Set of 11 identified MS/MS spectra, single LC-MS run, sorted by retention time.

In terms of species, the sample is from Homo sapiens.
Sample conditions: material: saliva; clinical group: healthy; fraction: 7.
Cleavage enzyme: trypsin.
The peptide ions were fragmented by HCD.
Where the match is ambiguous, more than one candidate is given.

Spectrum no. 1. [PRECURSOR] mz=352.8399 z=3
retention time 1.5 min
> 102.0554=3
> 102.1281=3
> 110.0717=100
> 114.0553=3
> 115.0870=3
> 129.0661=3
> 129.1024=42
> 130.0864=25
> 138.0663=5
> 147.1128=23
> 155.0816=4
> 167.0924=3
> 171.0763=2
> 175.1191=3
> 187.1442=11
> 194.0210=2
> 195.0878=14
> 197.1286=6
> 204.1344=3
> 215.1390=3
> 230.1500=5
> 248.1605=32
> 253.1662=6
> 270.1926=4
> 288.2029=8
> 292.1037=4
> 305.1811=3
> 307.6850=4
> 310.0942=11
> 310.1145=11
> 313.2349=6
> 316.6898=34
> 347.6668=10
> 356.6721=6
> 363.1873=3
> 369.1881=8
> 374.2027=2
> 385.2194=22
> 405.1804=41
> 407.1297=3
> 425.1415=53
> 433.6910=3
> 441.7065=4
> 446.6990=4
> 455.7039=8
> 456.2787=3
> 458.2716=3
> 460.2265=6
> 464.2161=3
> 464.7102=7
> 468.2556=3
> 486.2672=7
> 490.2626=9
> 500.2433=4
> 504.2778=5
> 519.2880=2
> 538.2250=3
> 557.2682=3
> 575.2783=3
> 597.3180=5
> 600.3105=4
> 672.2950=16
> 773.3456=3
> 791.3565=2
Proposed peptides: {"HGDN(deam)LRDTK": 0.99}
Precursor mass error: -1.6 ppm; Cleavages seen: 8 of 8; Protein match: Keratin, type II cytoskeletal 79 (KRT79, Q5XKE5)
Peak annotations:
- y1, 147.11
- y2, 248.16
- y3, 363.19
- y4, 519.29
- y5^2, 316.69
- y6^2, 374.20
- y8^2, 460.23
- b2, 195.09
- b3, 310.11
- b4, 425.14
- b5, 538.23
- b6^2, 347.67
- b7^2, 405.18
- b8^2, 455.70
- y1-H2O, 129.10
- y1-NH3, 130.09
- y2-H2O, 230.15
- y5-H2O^2, 307.69
- b3-H2O, 292.10
- b4-H2O, 407.13
- b8-H2O^2, 446.70
- a2, 167.09
- internal LR, 270.19
- internal N(deam)LR, 385.22
- internal LRDT, 486.27
- internal DN(deam)LR, 500.24
- imm(H), 110.07

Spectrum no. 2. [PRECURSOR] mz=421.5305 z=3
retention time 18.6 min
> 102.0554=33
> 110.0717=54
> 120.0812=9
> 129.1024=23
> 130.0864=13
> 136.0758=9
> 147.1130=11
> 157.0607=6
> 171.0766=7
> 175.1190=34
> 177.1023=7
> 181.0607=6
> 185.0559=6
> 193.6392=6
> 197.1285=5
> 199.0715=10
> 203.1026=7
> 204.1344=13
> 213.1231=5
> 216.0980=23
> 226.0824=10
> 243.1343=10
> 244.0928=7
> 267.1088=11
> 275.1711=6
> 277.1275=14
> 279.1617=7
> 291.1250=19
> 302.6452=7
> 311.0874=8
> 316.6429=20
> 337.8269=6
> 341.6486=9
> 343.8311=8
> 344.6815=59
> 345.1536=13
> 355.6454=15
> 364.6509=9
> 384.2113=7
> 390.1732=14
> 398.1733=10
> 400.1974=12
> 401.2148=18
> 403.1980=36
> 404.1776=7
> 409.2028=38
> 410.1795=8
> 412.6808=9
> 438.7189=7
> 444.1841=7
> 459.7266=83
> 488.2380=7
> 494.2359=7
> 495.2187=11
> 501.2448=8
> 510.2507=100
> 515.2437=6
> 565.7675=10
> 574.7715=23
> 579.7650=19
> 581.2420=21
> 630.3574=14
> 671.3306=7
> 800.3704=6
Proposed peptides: {"NQ(deam)TTEMRPER": 0.85, "N(deam)QTTEMRPER": 0.15}
Precursor mass error: -1.9 ppm; Cleavages seen: 8 of 9; Protein match: Cornulin (CRNN, Q9UBG3)
Peak annotations under the best match:
- y1, 175.12
- y3, 401.21
- y4^2, 279.16
- y5^2, 344.68
- y6^2, 409.20
- y7^2, 459.73
- y8^2, 510.25
- y9^2, 574.77
- b2, 244.09
- y5-NH3, 671.33
- y6-NH3, 800.37
- y6-H2O^2, 400.20
- y8-H2O^2, 501.24
- y9-H2O^2, 565.77
- b2-H2O, 226.08
- a2, 216.10
- internal TT, 203.10
- imm(E), 102.06

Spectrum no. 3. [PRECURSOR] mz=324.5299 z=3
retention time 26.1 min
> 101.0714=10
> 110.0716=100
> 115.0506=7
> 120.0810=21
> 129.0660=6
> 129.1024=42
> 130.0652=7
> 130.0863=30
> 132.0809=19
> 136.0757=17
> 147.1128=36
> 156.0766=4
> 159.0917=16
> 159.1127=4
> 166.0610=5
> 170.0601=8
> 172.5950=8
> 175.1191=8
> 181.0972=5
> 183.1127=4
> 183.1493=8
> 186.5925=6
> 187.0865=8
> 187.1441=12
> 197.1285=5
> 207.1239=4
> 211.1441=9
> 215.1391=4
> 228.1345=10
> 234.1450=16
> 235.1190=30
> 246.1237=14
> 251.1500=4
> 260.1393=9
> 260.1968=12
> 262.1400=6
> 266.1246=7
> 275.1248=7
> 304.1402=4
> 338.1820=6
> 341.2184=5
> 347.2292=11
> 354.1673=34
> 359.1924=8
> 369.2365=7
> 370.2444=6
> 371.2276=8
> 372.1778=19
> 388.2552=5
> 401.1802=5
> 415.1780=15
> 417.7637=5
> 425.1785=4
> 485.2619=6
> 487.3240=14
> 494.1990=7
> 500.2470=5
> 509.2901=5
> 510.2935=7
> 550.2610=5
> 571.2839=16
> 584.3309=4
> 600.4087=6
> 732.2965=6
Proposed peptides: {"HPHIVQLK": 0.99}
Precursor mass error: -3.5 ppm; Cleavages seen: 7 of 7; Protein match: Serine/threonine-protein kinase ULK3 (ULK3, Q6PHR2)
Peak annotations:
- y1, 147.11
- y2, 260.20
- y3, 388.26
- y4, 487.32
- y5, 600.41
- y6^2, 369.24
- y7^2, 417.76
- b2, 235.12
- b3, 372.18
- b3^2, 186.59
- b4, 485.26
- b5, 584.33
- y1-H2O, 129.10
- y1-NH3, 130.09
- y3-H2O, 370.24
- y3-NH3, 371.23
- b3-H2O, 354.17
- a2, 207.12
- internal VQ, 228.13
- internal HI, 251.15
- internal IVQ, 341.22
- imm(Q), 101.07
- imm(H), 110.07

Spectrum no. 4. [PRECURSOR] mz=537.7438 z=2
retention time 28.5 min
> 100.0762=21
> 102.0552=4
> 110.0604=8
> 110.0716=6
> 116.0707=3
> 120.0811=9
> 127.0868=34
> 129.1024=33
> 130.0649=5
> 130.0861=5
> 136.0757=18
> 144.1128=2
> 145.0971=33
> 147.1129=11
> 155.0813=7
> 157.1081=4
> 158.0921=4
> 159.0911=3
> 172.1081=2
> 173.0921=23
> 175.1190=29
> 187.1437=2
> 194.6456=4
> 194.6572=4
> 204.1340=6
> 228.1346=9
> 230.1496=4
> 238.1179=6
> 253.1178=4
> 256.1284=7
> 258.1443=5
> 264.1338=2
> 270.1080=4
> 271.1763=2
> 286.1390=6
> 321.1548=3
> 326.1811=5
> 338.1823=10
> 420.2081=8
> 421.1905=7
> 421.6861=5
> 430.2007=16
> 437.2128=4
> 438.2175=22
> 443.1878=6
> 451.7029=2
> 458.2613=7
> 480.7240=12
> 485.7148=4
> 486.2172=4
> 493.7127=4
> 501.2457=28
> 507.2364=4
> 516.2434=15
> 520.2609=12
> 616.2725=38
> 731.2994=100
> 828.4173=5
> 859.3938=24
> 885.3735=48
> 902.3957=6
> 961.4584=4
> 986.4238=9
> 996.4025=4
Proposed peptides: {"(carb)-ATKDDYYR": 0.99}
Precursor mass error: -4.4 ppm; Cleavages seen: 7 of 7; Protein match: Cystatin-SN (CST1, P01037)
Peak annotations:
- y1, 175.12
- y2, 338.18
- y3, 501.25
- y4, 616.27
- y5, 731.30
- y6, 859.39
- y6^2, 430.20
- y7^2, 480.72
- y1-H2O, 157.11
- y1-NH3, 158.09
- y2-NH3, 321.15
- y6-NH3^2, 421.69
- b3-H2O, 326.18
- imm(Y), 136.08

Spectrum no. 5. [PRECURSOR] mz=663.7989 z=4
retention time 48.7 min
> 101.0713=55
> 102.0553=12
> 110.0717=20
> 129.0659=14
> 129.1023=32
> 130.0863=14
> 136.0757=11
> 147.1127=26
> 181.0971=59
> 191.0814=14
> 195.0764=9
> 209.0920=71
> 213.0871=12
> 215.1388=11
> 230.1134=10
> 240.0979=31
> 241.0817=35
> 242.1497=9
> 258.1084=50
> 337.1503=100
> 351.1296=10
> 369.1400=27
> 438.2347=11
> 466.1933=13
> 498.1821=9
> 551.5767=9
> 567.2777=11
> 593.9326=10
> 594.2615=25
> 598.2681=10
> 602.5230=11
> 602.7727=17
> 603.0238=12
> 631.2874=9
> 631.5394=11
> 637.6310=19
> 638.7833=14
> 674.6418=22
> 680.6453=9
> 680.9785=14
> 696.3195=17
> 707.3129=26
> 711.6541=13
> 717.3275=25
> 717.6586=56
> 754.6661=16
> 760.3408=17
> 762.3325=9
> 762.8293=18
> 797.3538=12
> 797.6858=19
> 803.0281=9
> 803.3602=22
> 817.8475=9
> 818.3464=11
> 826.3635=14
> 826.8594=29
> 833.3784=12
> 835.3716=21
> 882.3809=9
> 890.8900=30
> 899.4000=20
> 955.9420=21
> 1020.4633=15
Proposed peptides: {"EPQEQELQQQHWEQHEEYQK via the M+1 peak": 0.90}
Cleavages seen: 12 of 19; Protein match: Involucrin (IVL, P07476)
Peak annotations:
- y1, 147.11
- y3, 438.23
- y4, 567.28
- y5, 696.32
- y6, 833.38
- y9^2, 638.78
- y10^2, 707.31
- y12^2, 835.37
- y13^2, 899.40
- y14^2, 955.94
- y14^3, 637.63
- y15^2, 1020.46
- y15^3, 680.65
- y19^4, 631.29
- y1-H2O, 129.10
- y1-NH3, 130.09
- y11-H2O^2, 762.33
- y11-NH3^2, 762.83
- y12-H2O^2, 826.36
- y12-NH3^2, 826.86
- y13-NH3^2, 890.89
- b2-H2O, 209.09
- b3-H2O, 337.15
- b4-H2O, 466.19
- a1, 102.06
- internal QE-CO, 230.11
- internal QE-H2O, 240.10
- internal LQ, 242.15
- internal QE, 258.11
- imm(Q), 101.07
- imm(H), 110.07
- imm(Y), 136.08
- y19^4 iso1, 631.54
- y15^3 iso1, 680.98

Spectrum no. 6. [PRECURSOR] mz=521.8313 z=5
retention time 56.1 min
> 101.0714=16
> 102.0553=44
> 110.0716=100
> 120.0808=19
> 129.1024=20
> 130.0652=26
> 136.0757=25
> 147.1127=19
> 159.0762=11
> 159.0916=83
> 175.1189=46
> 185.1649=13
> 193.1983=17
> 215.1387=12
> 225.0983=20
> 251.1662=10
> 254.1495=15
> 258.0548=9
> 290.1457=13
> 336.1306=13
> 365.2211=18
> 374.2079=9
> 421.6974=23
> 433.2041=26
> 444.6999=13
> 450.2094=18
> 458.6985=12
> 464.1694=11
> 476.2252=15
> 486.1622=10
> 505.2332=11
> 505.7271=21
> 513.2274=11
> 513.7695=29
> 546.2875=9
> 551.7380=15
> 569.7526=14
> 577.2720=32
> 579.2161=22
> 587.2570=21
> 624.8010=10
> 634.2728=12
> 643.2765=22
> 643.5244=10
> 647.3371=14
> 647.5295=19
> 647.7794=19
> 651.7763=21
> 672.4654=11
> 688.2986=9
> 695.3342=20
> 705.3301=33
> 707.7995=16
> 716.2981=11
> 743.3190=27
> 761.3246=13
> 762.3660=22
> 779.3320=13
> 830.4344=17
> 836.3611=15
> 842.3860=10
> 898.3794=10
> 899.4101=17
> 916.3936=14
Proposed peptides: {"QSHGEGLSHWAEEEQGHQTWDR via the M+1 peak": 0.90}
Cleavages seen: 11 of 21; Protein match: Repetin (RPTN, Q6XPR3)
Peak annotations:
- y1, 175.12
- y2, 290.15
- y3, 476.23
- y4, 577.27
- y5, 705.33
- y6, 842.39
- y6^2, 421.70
- y7, 899.41
- y7^2, 450.21
- y10^2, 643.28
- y11^2, 707.80
- y12^2, 743.32
- y13^2, 836.36
- y5-NH3, 688.30
- y8-H2O^2, 505.23
- y8-NH3^2, 505.73
- y9-H2O^2, 569.75
- y10-H2O^2, 634.27
- b3-NH3, 336.13
- b6-NH3, 579.22
- b8-NH3, 779.33
- b9-NH3, 916.39
- b9-NH3^2, 458.70
- b10-NH3^2, 551.74
- b11-NH3^2, 587.26
- b12-NH3^2, 651.78
- b13-NH3^2, 716.30
- a1, 101.07
- internal SH, 225.10
- imm(E), 102.06
- imm(H), 110.07
- imm(W), 159.09

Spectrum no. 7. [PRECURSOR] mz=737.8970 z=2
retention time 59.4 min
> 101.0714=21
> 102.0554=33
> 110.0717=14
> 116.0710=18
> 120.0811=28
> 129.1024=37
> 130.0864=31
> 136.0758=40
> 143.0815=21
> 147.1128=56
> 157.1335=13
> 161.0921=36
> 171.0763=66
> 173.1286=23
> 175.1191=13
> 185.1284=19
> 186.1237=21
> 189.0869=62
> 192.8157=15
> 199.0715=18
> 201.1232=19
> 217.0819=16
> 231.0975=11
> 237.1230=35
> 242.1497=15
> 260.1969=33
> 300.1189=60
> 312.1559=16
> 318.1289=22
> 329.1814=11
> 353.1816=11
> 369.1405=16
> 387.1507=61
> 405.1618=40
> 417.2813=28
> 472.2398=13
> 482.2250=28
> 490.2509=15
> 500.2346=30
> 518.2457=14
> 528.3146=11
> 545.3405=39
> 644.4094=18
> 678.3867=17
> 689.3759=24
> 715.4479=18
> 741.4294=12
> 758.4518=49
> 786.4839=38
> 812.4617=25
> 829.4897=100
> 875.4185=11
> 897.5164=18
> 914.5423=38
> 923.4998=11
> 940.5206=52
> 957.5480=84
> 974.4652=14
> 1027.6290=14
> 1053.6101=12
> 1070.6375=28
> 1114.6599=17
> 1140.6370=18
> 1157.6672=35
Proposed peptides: {"STESLQANVQ(deam)RLK": 0.95}
Precursor mass error: +0.5 ppm; Cleavages seen: 10 of 12; Protein match: Large ribosomal subunit protein eL13 (RPL13, P26373)
Peak annotations:
- y1, 147.11
- y2, 260.20
- y4, 545.34
- y5, 644.41
- y6, 758.45
- y7, 829.49
- y8, 957.55
- y9, 1070.64
- y10, 1157.67
- b2, 189.09
- b3, 318.13
- b4, 405.16
- b5, 518.25
- y1-H2O, 129.10
- y1-NH3, 130.09
- y4-NH3, 528.31
- y6-NH3, 741.43
- y7-NH3, 812.46
- y8-NH3, 940.52
- y9-NH3, 1053.61
- y10-NH3, 1140.64
- b2-H2O, 171.08
- b3-H2O, 300.12
- b4-H2O, 387.15
- b5-H2O, 500.23
- a2, 161.09
- a5, 490.25
- internal SL-CO, 173.13
- internal ES-H2O, 199.07
- internal SL, 201.12
- internal ES, 217.08
- internal TE, 231.10
- internal LQ, 242.15
- internal SLQ, 329.18
- imm(Q), 101.07
- imm(E), 102.06

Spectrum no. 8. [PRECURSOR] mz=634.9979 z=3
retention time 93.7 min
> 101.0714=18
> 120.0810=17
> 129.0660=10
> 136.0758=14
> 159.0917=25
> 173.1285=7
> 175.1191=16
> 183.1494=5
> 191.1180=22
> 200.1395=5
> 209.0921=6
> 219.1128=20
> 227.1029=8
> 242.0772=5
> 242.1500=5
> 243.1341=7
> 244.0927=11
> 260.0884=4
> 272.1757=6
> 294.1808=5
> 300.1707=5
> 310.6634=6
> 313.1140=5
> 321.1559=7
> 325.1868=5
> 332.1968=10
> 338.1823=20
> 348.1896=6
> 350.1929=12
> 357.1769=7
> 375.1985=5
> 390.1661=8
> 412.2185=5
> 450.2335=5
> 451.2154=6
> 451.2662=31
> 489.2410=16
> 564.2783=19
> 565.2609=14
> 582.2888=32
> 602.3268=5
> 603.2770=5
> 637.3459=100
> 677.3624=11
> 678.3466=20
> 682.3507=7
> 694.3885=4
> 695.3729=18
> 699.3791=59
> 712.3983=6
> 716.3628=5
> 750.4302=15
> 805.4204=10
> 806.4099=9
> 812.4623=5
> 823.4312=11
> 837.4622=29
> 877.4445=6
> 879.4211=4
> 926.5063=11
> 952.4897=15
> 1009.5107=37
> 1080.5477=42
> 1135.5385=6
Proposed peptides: {"QPLENLQAGDSIWIYR": 0.99}
Precursor mass error: +4.4 ppm; Cleavages seen: 11 of 15; Protein match: Sciellin (SCEL, O95171)
Peak annotations:
- y1, 175.12
- y2, 338.18
- y3, 451.27
- y4, 637.35
- y5, 750.43
- y6, 837.46
- y7, 952.49
- y8, 1009.51
- y9, 1080.55
- b5, 582.29
- b6, 695.37
- b7, 823.43
- y2-NH3, 321.16
- y4-NH3^2, 310.66
- b2-NH3, 209.09
- b4-H2O, 450.23
- b4-NH3, 451.22
- b5-H2O, 564.28
- b5-NH3, 565.26
- b6-H2O, 677.36
- b6-NH3, 678.35
- b7-H2O, 805.42
- b7-NH3, 806.41
- b8-NH3, 877.44
- b11-H2O, 1135.54
- a1, 101.07
- internal AG, 129.07
- internal GDS-H2O, 242.08
- internal LQ, 242.15
- internal LE, 243.13
- internal EN, 244.09
- internal GDS, 260.09
- internal IW-CO, 272.18
- internal IW, 300.17
- internal LEN, 357.18
- imm(Y), 136.08
- imm(W), 159.09

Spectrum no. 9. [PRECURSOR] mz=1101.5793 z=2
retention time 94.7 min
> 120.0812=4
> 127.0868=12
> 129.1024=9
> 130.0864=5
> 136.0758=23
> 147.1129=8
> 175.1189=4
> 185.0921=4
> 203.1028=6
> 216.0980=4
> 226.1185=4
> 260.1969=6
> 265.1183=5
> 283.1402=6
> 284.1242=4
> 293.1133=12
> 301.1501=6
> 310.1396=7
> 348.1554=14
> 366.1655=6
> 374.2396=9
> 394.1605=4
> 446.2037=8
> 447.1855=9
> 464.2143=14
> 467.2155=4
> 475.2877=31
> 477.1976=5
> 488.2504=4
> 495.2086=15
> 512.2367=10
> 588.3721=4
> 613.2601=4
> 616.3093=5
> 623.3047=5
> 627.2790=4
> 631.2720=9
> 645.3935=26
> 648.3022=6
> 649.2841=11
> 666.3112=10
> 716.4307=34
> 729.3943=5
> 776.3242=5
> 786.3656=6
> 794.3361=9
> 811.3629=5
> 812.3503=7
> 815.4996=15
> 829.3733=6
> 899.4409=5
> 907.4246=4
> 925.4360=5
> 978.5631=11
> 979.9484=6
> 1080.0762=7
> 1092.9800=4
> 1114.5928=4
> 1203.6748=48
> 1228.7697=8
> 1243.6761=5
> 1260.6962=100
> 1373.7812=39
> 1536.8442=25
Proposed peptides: {"TTYEK(carb)YLGPQYVAGITNLK": 0.99}
Precursor mass error: +3.3 ppm; Cleavages seen: 16 of 18; Protein match: Lactotransferrin (LTF, P02788)
Peak annotations:
- y1, 147.11
- y2, 260.20
- y3, 374.24
- y4, 475.29
- y5, 588.37
- y6, 645.39
- y7, 716.43
- y8, 815.50
- y9, 978.56
- y11, 1203.67
- y12, 1260.70
- y13, 1373.78
- y14, 1536.84
- b2, 203.10
- b3, 366.17
- b4, 495.21
- b5, 666.31
- b6, 829.37
- y1-H2O, 129.10
- y1-NH3, 130.09
- y12-NH3, 1243.68
- b2-H2O, 185.09
- b3-H2O, 348.16
- b4-H2O, 477.20
- b5-H2O, 648.30
- b5-NH3, 649.28
- b6-H2O, 811.36
- b6-NH3, 812.35
- b7-NH3, 925.44
- a4, 467.22
- internal TN, 216.10
- internal PQ, 226.12
- internal TY, 265.12
- internal GPQ, 283.14
- internal YE, 293.11
- internal EK(carb), 301.15
- internal TYE, 394.16
- internal GPQY, 446.20
- internal YEK(carb), 464.21
- internal PQYV, 488.25
- internal PQYVAG, 616.31
- internal YEK(carb)Y, 627.28
- imm(Y), 136.08

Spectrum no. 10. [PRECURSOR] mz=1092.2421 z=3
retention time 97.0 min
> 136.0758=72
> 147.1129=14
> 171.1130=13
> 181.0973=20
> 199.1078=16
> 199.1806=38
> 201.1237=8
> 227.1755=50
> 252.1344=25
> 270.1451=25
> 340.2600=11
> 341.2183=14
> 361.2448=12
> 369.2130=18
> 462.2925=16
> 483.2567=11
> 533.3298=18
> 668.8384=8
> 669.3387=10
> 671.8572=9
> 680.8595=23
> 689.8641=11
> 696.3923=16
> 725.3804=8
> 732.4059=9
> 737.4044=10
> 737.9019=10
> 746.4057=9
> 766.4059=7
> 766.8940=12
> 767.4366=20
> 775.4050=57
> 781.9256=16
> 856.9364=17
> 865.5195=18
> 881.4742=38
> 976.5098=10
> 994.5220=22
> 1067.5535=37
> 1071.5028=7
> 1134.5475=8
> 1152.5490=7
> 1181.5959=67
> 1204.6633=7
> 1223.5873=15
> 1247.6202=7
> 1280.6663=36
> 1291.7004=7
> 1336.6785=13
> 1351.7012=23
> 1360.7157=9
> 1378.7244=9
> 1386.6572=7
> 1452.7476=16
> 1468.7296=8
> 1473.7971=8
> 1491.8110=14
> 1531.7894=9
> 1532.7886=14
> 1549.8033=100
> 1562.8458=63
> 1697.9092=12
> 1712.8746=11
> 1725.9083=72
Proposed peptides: {"LLLSEVDSHPLSSLAYPTAVNWNAYATTIK": 0.99}
Precursor mass error: +3.8 ppm; Cleavages seen: 21 of 29; Protein match: Pantetheine hydrolase VNN2 (VNN2, O95498)
Peak annotations:
- y1, 147.11
- y3, 361.24
- y4, 462.29
- y5, 533.33
- y6, 696.39
- y7, 767.44
- y8, 881.47
- y9, 1067.55
- y10, 1181.60
- y11, 1280.67
- y12, 1351.70
- y13, 1452.75
- y14, 1549.80
- y14^2, 775.41
- y15, 1712.87
- y15^2, 856.94
- b2, 227.18
- b3, 340.26
- b9, 994.52
- b11, 1204.66
- b12, 1291.70
- b13, 1378.72
- b13^2, 689.86
- b14, 1491.81
- b14^2, 746.41
- b15, 1562.85
- b15^2, 781.93
- b16, 1725.91
- y14-H2O, 1531.79
- y14-NH3, 1532.79
- y14-H2O^2, 766.41
- y14-NH3^2, 766.89
- b9-H2O, 976.51
- b13-H2O, 1360.72
- b13-H2O^2, 680.86
- b14-H2O, 1473.80
- b14-H2O^2, 737.40
- a2, 199.18
- a16, 1697.91
- internal AV, 171.11
- internal PT-H2O, 181.10
- internal PT, 199.11
- internal LS, 201.12
- internal PTA-H2O, 252.13
- internal PTA, 270.15
- internal PTAV, 369.21
- internal PTAVN, 483.26
- internal PTAVNW, 669.34
- imm(Y), 136.08
- b14-H2O^2 iso1, 737.90

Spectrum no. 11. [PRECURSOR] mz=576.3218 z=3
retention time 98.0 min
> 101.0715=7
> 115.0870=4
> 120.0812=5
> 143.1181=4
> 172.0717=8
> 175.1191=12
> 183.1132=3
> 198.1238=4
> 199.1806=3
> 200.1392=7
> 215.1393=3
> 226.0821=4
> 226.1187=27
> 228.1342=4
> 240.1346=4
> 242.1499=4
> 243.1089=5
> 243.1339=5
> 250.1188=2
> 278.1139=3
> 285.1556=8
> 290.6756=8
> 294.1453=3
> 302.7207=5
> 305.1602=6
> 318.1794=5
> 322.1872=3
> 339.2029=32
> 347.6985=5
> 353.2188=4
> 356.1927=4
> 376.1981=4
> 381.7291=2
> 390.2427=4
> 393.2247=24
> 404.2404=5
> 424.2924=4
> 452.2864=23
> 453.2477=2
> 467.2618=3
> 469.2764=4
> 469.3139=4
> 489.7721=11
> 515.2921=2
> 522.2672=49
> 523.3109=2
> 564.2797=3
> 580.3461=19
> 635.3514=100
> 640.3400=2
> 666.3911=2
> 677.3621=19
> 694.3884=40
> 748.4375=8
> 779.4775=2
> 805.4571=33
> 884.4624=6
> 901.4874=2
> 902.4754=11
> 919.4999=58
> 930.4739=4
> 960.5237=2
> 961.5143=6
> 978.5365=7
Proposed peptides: {"PQLLQNINGIIEAFR via the M+1 peak": 0.90}
Cleavages seen: 13 of 14; Protein match: Cornulin (CRNN, Q9UBG3)
Peak annotations:
- y1, 175.12
- y2, 322.19
- y3, 393.22
- y4, 522.27
- y5, 635.35
- y5^2, 318.18
- y6, 748.44
- y7, 805.46
- y8, 919.50
- b2, 226.12
- b3, 339.20
- b4, 452.29
- b5, 580.35
- b6, 694.39
- b9, 978.54
- y2-NH3, 305.16
- y3-NH3, 376.20
- y8-H2O, 901.49
- y8-NH3, 902.48
- b6-NH3, 677.36
- b9-H2O, 960.52
- b9-NH3, 961.51
- a2, 198.12
- a4, 424.29
- a6, 666.39
- internal NG, 172.07
- internal NI-CO, 200.14
- internal IE-CO, 215.14
- internal NI, 228.13
- internal QL, 242.15
- internal QN, 243.11
- internal IE, 243.13
- internal ING, 285.16
- internal LQN, 356.19
- internal LLQN, 469.28
- imm(Q), 101.07
- imm(F), 120.08